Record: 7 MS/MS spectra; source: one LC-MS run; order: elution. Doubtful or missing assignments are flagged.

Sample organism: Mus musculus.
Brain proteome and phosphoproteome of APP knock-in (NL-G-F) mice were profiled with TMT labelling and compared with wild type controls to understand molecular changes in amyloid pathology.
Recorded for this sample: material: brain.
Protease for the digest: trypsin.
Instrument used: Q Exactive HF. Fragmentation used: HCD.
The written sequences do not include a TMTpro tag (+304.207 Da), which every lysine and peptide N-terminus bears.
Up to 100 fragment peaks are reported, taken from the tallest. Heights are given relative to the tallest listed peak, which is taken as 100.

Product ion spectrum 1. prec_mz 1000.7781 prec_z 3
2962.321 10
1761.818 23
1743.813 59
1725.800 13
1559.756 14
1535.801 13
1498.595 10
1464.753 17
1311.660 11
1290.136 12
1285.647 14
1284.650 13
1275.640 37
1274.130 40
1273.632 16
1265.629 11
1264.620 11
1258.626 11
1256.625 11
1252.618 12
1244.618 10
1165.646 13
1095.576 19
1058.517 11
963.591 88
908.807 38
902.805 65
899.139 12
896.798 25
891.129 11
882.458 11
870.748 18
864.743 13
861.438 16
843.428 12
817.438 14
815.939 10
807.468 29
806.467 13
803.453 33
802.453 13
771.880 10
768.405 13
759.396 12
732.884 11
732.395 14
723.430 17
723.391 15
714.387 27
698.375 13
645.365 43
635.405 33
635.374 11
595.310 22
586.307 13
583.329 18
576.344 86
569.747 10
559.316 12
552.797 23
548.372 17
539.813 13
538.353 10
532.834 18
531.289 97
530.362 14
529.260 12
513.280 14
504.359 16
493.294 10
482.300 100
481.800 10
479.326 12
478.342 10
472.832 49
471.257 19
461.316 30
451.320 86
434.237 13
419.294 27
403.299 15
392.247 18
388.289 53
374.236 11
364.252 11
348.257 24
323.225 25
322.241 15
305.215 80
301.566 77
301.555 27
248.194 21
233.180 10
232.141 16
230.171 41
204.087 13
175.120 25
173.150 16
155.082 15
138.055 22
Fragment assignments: y1 at 175.120, y2 at 232.141, y4 at 434.237, y5 at 531.289, y6 at 963.591, y6²⁺ at 482.300, y7²⁺ at 539.813, y8 at 1165.646, y8²⁺ at 583.329, y10²⁺ at 698.375, b1 at 461.316, b2 at 576.344, y5-H2O at 513.280, y11-H3PO4 at 1464.753, y11-H3PO4²⁺ at 732.884, y12-H3PO4 at 1535.801, y12-H3PO4²⁺ at 768.405, b2-NH3 at 559.316, b3-H3PO4 at 645.365, b4-H3PO4 at 732.395, b5-H3PO4 at 861.438, internal SDK at 635.374, intact tag at 305.215
Proposed sequence: RDS(ph)SES(ph)QLAS(ph)TESDKPTTGR (50%) / RDSS(ph)ES(ph)QLAS(ph)TESDKPTTGR (35%) / RDS(ph)SES(ph)QLAST(ph)ESDKPTTGR (10%) / RDSS(ph)ES(ph)QLAST(ph)ESDKPTTGR (5%)

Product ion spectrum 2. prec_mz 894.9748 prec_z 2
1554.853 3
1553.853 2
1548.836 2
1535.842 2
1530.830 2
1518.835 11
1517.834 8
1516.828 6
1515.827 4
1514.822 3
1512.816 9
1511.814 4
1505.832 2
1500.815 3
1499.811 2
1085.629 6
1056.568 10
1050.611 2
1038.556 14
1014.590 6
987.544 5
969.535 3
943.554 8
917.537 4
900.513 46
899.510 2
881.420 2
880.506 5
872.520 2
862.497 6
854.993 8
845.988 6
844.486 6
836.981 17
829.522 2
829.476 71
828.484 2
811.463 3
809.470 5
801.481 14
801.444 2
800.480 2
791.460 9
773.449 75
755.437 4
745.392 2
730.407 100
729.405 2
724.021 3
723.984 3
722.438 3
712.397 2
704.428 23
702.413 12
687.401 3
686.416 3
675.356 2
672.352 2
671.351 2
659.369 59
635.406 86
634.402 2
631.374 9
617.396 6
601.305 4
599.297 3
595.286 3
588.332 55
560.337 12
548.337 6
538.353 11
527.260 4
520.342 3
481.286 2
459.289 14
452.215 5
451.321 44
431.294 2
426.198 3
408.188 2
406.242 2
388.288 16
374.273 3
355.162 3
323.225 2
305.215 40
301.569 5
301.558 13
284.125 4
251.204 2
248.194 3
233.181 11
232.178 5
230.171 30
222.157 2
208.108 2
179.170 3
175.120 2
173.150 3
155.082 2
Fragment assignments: y1 at 451.321, y2 at 538.353, y3 at 635.406, b2 at 459.289, b3 at 588.332, b4 at 659.369, b5 at 730.407, b6 at 829.476, b7 at 900.513, b8 at 987.544, y2-H2O at 520.342, y3-H2O at 617.396, y4-H3PO4 at 704.428, y5-H3PO4 at 791.460, y6-H3PO4 at 862.497, y7-H3PO4²⁺ at 481.286, b5-H2O at 712.397, b6-H2O at 811.463, b8-H2O at 969.535, b9-H3PO4 at 1056.568, a1 at 374.273, a2 at 431.294, a3 at 560.337, a4 at 631.374, a5 at 702.413, a6 at 801.481, a7 at 872.520, precursor-H3PO4²⁺ at 845.988, intact tag at 305.215
Proposed sequence: PGEAAVASS(ph)PSK (98%)
Chemical formula: C62[13C]14H128N15[15N]4O27P
Error: +1.9 ppm
Intensity explained: 63%

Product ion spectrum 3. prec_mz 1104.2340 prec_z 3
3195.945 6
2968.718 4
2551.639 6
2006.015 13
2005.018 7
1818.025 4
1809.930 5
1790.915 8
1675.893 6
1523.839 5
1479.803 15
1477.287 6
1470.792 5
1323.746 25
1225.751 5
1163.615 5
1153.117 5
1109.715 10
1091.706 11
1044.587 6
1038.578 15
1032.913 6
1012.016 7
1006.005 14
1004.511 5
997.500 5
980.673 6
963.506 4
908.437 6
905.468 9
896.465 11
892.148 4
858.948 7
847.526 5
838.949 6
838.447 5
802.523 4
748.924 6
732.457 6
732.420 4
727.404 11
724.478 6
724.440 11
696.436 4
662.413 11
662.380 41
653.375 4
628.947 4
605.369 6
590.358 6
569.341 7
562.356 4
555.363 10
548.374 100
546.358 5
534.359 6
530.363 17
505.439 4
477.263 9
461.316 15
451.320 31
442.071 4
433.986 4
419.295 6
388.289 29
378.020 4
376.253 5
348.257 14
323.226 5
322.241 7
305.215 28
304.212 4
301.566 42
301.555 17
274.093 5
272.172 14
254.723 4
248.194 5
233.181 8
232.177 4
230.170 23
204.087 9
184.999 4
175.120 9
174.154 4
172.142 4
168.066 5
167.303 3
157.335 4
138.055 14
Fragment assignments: y1 at 451.320, y2 at 548.374, y3 at 980.673, y4 at 1109.715, y4²⁺ at 555.363, y6²⁺ at 662.413, b1 at 461.316, b2 at 590.358, b6 at 1323.746, b6²⁺ at 662.380, b8 at 1523.839, y2-H2O at 530.363, y4-H2O at 1091.706, y4-H2O²⁺ at 546.358, b6-H2O²⁺ at 653.375, intact tag at 305.215
Proposed sequence: REGKEDEAS(ph)T(ph)DVDEKPK as its M+1 isotope (99%)
Chemical formula: C110[13C]28H231N27[15N]8O52P2
Intensity explained: 37%

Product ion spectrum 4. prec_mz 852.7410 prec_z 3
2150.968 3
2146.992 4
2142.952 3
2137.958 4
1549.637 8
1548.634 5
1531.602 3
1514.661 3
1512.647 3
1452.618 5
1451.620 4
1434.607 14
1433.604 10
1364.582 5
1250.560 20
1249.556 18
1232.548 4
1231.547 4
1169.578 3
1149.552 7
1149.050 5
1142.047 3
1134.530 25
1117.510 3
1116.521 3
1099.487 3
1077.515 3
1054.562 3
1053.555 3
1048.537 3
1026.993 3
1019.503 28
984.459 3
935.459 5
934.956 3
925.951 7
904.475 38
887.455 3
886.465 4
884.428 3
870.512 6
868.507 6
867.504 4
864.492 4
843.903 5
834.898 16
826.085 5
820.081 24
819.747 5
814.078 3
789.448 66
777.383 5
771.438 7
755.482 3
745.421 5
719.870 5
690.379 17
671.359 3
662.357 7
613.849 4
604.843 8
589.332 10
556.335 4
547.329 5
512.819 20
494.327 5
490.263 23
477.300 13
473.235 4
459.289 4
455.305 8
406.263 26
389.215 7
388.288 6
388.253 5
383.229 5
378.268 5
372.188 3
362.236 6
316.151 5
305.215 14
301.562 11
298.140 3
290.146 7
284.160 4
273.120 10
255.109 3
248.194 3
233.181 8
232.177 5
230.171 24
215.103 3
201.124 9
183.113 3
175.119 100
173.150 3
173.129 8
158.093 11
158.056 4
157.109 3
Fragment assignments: y1 at 175.119, y2 at 290.146, y3 at 389.215, y4 at 490.263, y5 at 589.332, y6 at 690.379, y7 at 789.448, y8 at 904.475, y9 at 1019.503, y10 at 1134.530, y11 at 1249.556, y12 at 1364.582, b1 at 406.263, b2 at 477.300, b3²⁺ at 455.305, b4²⁺ at 512.819, y1-H2O at 157.109, y1-NH3 at 158.093, y2-NH3 at 273.120, y3-NH3 at 372.188, y4-NH3 at 473.235, y7-H2O at 771.438, y8-H2O at 886.465, y8-NH3 at 887.455, y10-H2O at 1116.521, y10-NH3 at 1117.510, y11-H2O at 1231.547, y13-H3PO4 at 1433.604, y14-H3PO4 at 1548.634, b2-H2O at 459.289, b5-H3PO4²⁺ at 547.329, b6-H3PO4²⁺ at 604.843, b7-H3PO4²⁺ at 662.357, b8-H3PO4²⁺ at 719.870, b9-H3PO4²⁺ at 777.383, b10-H3PO4²⁺ at 834.898, b11-H3PO4²⁺ at 884.428, b12-H3PO4²⁺ at 934.956, a1 at 378.268, precursor-H3PO4³⁺ at 819.747, internal VT-CO at 173.129, internal VT-H2O at 183.113, internal VT at 201.124, internal DV at 215.103, internal DVT-H2O at 298.140, internal DVT at 316.151, intact tag at 305.215, precursor-H3PO4³⁺ 13C at 820.081, b12-H3PO4²⁺ 13C at 935.459, y11-H2O 13C at 1232.548, y11 13C at 1250.560, y13-H3PO4 13C at 1434.607, y14-H3PO4 13C at 1549.637
Proposed sequence: TAKDS(ph)DDDDDVTVTVDR as its M+1 isotope (99%)
Chemical formula: C89[13C]14H170N23[15N]4O45P
Intensity explained: 75%

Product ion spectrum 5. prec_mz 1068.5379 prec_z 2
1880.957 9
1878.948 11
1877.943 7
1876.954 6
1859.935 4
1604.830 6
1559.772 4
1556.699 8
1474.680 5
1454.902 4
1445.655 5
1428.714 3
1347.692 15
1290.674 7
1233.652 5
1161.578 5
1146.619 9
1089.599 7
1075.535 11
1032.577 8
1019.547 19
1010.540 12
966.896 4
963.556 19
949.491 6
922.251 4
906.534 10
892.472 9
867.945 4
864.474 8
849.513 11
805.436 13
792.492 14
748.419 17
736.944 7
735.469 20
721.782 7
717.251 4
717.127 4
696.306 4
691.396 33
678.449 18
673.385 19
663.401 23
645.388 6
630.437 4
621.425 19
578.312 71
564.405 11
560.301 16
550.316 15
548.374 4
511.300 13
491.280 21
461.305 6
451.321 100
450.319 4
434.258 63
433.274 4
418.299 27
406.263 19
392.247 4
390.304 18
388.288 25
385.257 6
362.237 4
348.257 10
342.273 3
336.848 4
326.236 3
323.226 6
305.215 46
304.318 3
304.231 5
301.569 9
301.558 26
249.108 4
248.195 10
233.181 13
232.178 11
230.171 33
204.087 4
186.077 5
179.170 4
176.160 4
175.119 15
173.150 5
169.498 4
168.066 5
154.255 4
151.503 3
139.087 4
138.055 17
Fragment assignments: y1 at 451.321, y2 at 564.405, y3 at 621.425, y4 at 678.449, y5 at 735.469, y6 at 792.492, y7 at 849.513, y8 at 906.534, y9 at 963.556, b1 at 434.258, b2 at 491.280, b3 at 578.312, b4 at 691.396, b5 at 748.419, b6 at 805.436, b7 at 892.472, b8 at 949.491, y10-H3PO4 at 1032.577, y11-H3PO4 at 1089.599, y12-H3PO4 at 1146.619, y13-H3PO4 at 1233.652, y14-H3PO4 at 1290.674, y15-H3PO4 at 1347.692, y18-H3PO4 at 1604.830, b3-H2O at 560.301, b4-H2O at 673.385, b10-H3PO4 at 1075.535, b17-H3PO4 at 1474.680, a1 at 406.263, a3 at 550.316, a4 at 663.401, a7 at 864.474, precursor-H3PO4²⁺ at 1019.547, intact tag at 305.215
Proposed sequence: EGSIGGSGGS(ph)GGGGGGGLK (99%)
Chemical formula: C72[13C]14H145N22[15N]4O34P
Error: +5.0 ppm
Intensity explained: 60%

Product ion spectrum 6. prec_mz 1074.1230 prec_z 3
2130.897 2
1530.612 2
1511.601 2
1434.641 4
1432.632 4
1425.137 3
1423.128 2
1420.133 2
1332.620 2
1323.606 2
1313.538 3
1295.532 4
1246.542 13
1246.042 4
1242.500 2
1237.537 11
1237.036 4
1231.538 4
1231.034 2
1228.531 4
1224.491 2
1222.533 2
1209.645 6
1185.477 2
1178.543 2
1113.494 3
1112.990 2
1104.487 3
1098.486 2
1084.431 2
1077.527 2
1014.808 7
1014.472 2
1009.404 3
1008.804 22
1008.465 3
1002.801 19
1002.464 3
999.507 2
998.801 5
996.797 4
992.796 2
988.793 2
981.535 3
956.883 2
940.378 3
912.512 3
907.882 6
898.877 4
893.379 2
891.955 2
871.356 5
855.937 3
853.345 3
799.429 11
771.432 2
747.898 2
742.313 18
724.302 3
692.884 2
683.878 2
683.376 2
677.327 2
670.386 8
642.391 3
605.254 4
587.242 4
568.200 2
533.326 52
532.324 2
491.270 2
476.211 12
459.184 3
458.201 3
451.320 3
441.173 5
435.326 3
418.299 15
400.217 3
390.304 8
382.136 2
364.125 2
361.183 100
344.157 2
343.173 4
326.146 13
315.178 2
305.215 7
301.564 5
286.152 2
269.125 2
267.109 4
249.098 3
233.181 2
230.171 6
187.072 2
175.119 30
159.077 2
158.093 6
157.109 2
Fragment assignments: y1 at 175.119, y3 at 361.183, y4 at 476.211, y5 at 605.254, y6 at 742.313, y7 at 871.356, b1 at 418.299, b2 at 533.326, b3 at 670.386, b4 at 799.429, b4²⁺ at 400.217, b5 at 912.512, y1-H2O at 157.109, y1-NH3 at 158.093, y2-H2O at 286.152, y3-H2O at 343.173, y3-NH3 at 344.157, y4-H2O at 458.201, y4-NH3 at 459.184, y5-H2O at 587.242, y6-H2O at 724.302, y7-H2O at 853.345, y8-H3PO4 at 940.378, y10-H3PO4 at 1084.431, y11-H3PO4 at 1185.477, y12-H3PO4 at 1242.500, y13-H3PO4 at 1313.538, y17-H3PO4²⁺ at 907.882, b6-H3PO4 at 981.535, b6-H3PO4²⁺ at 491.270, b8-H3PO4 at 1209.645, b9-H3PO4²⁺ at 683.376, b10-H3PO4²⁺ at 747.898, b12-H3PO4²⁺ at 855.937, a1 at 390.304, a3 at 642.391, a4 at 771.432, internal GT at 159.077, internal GE at 187.072, internal HE-H2O at 249.098, internal HE at 267.109, internal DHE-H2O at 364.125, internal DHE at 382.136, intact tag at 305.215, b9-H3PO4²⁺ 13C at 683.878
Proposed sequence: LDHELS(ph)LDRESEAGTGSS(ph)EHEDGER as its M+1 isotope (85%) / LDHELS(ph)LDRESEAGTGS(ph)SEHEDGER as its M+1 isotope (10%)
Chemical formula: C117[13C]7H198N36[15N]2O58P2
Intensity explained: 62%

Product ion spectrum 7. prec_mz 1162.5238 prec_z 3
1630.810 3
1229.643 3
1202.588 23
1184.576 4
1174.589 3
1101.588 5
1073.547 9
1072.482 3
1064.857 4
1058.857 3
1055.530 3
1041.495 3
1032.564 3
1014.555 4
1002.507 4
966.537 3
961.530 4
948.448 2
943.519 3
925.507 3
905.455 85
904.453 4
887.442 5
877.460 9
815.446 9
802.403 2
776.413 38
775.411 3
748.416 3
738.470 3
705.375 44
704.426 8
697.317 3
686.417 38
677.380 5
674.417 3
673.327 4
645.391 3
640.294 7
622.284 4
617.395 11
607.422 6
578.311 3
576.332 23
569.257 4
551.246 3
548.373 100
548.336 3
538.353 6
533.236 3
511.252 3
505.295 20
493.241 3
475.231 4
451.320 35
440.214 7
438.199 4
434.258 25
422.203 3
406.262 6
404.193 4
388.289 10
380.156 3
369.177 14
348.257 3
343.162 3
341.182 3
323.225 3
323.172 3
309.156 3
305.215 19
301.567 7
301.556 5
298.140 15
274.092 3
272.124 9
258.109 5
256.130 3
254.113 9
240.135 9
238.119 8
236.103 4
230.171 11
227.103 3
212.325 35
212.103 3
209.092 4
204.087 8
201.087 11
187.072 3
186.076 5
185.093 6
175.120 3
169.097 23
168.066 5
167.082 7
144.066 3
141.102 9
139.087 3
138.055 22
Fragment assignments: y1 at 451.320, y2 at 548.373, y4 at 802.403, b1 at 434.258, b2 at 505.295, b3 at 576.332, b4 at 705.375, b5 at 776.413, b6 at 905.455, b7 at 1002.507, b8 at 1073.547, b9 at 1202.588, y3-H3PO4 at 617.395, y4-H3PO4 at 704.426, y11-H2O²⁺ at 673.327, b6-H2O at 887.442, b8-H2O at 1055.530, b9-H2O at 1184.576, a1 at 406.262, a3 at 548.336, a4 at 677.380, a5 at 748.416, a6 at 877.460, a9 at 1174.589, internal PA-CO at 141.102, internal PS-H2O at 167.082, internal PA at 169.097, internal PS at 185.093, internal EG at 187.072, internal AE at 201.087, internal EP-H2O at 209.092, internal EP at 227.103, internal PAA at 240.135, internal AAE-H2O at 254.113, internal AEG at 258.109, internal AAE at 272.124, internal AEP at 298.140, internal AAEA at 343.162, internal AEPA at 369.177, internal PAAEA at 440.214, internal PAAEAE at 569.257, intact tag at 305.215
Proposed sequence: EAAEAEPAEPSS(ph)PAAEAEGASASSTSS(ph)PK as its M+1 isotope (25%) / EAAEAEPAEPSSPAAEAEGASAS(ph)STSS(ph)PK as its M+1 isotope (15%) / EAAEAEPAEPSSPAAEAEGASASS(ph)TSS(ph)PK as its M+1 isotope (10%) / EAAEAEPAEPSSPAAEAEGAS(ph)ASSTSS(ph)PK as its M+1 isotope (10%)